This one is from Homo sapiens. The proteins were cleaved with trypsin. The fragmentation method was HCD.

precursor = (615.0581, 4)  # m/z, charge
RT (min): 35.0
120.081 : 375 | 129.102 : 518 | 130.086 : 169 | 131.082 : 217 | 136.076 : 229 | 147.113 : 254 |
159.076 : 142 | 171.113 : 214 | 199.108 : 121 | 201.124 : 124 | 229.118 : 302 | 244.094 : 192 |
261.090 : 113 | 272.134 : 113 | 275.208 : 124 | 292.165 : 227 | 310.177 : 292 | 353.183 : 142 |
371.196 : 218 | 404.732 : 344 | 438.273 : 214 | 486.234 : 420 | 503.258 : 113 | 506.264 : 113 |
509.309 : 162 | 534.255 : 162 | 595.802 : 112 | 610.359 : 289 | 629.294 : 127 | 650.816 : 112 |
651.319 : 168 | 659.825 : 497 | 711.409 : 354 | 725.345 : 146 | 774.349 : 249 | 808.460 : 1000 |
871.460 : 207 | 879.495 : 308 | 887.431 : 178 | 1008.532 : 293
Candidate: DRVDKSAVGFNEMEAPTTAYKK [secure, 99%]
Modified residues: none; Chemical formula: C106H169N29O36S; Monoisotopic mass: 2456.2006 Da; Backbone bonds with an ion: 13 of 21; Protein match: Hematopoietic lineage cell-specific protein (HCLS1, P14317); Neutral mass: 2456.203 Da; Residues whose order the peaks leave open: D1-R2, V3-D4, K5-V8, G9-E12
Assigned peaks:
120.081 : 375 imm(F) | 129.102 : 518 y1-H2O | 130.086 : 169 y1-NH3 | 131.082 : 217 internal-SA-CO | 136.076 : 229 imm(Y) | 147.113 : 254 y1 |
159.076 : 142 internal-SA | 171.113 : 214 internal-AV | 199.108 : 121 internal-PT | 201.124 : 124 ? | 229.118 : 302 ? | 244.094 : 192 internal-NE |
261.090 : 113 internal-EM | 272.134 : 113 b2 | 275.208 : 124 y2 | 292.165 : 227 internal-YK | 310.177 : 292 ? | 353.183 : 142 ? |
371.196 : 218 internal-APTT | 404.732 : 344 y7 2+ | 438.273 : 214 y3 | 486.234 : 420 b4 | 503.258 : 113 ? | 506.264 : 113 ? |
509.309 : 162 y4 | 534.255 : 162 internal-PTTAY | 595.802 : 112 ? | 610.359 : 289 y5 | 629.294 : 127 ? | 650.816 : 112 b12-H2O 2+ |
651.319 : 168 b12-NH3 2+ | 659.825 : 497 b12 2+ | 711.409 : 354 y6 | 725.345 : 146 b13 2+ | 774.349 : 249 ? | 808.460 : 1000 y7 |
871.460 : 207 b8 | 879.495 : 308 y8 | 887.431 : 178 ? | 1008.532 : 293 y9